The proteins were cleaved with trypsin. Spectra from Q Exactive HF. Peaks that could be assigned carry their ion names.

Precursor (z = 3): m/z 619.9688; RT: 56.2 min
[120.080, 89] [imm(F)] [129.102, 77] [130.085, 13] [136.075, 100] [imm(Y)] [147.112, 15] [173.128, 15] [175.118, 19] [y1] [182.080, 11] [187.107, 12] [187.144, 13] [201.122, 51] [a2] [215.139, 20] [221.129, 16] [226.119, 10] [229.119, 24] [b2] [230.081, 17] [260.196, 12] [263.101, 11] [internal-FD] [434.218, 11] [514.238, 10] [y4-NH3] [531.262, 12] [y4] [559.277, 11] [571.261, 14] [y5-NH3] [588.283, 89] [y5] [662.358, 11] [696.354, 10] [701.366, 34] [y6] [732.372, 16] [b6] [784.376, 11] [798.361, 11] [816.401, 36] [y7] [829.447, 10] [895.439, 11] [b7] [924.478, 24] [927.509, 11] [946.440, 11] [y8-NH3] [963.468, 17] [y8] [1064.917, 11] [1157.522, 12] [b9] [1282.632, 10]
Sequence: VENKNFYFDIGQNNR (99%)
PTMs: none
Chemical formula: C82H120N24O26
Theoretical neutral mass: 1856.8806 Da
Intensity explained: 60%
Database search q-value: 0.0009
Precursor neutral mass: 1856.885 Da
Order taken from the database: V1-E2, N3-F6, Q12-N14